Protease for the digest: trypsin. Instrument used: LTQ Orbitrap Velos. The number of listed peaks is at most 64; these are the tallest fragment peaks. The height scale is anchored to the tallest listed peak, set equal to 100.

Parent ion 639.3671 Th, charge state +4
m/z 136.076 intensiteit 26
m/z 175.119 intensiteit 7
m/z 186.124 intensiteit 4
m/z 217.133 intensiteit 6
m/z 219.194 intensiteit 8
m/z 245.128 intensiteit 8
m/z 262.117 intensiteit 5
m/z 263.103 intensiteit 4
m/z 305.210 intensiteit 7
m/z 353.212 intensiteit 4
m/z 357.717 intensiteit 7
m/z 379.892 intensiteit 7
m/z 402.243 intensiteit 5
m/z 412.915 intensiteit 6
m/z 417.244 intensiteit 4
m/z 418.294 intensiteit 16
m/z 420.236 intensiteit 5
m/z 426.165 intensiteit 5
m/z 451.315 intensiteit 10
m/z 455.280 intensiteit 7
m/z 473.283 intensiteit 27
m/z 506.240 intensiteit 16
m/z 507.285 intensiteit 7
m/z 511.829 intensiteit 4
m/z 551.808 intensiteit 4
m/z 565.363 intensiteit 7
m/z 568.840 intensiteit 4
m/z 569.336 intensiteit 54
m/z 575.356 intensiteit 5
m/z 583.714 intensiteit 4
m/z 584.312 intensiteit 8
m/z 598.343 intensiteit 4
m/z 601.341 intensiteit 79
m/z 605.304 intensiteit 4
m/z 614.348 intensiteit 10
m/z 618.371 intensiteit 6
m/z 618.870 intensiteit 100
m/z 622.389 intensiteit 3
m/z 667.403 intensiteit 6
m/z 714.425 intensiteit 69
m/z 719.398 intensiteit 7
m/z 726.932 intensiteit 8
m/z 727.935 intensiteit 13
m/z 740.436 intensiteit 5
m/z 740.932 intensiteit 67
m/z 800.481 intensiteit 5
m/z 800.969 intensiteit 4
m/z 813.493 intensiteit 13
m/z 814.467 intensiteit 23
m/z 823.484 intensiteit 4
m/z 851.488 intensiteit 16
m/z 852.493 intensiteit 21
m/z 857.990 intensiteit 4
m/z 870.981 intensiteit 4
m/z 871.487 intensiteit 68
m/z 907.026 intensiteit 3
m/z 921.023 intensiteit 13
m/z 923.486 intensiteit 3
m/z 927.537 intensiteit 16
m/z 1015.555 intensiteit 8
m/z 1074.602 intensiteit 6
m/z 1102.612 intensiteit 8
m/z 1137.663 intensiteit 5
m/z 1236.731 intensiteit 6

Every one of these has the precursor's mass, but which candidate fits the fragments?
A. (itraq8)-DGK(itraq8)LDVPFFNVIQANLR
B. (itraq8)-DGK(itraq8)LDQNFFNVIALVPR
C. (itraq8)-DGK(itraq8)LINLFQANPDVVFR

Select A ((itraq8)-DGK(itraq8)LDVPFFNVIQANLR). Count the b and y ions that match: 21 for A, 7 for B and 4 for C.

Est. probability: 99%
Fragment ions: 175.119 = y1, 217.133 = internal-PF-28, 245.128 = internal-PF, 262.117 = internal-FN, 305.210 = cleaved tag, 357.717 = y6^2, 402.243 = y3, 420.236 = b1, 455.280 = b3^2, 473.283 = y4, 506.240 = internal-PFFN, 511.829 = b4^2, 569.336 = b5^2, 584.312 = y5-17, 601.341 = y5, 605.304 = internal-PFFNV, 618.870 = b6^2, 667.403 = b7^2, 714.425 = y6, 740.932 = b8^2, 813.493 = y7, 814.467 = b9^2, 871.487 = b10^2, 921.023 = b11^2, 927.537 = y8, 1074.602 = y9, 1137.663 = b5, 1236.731 = b6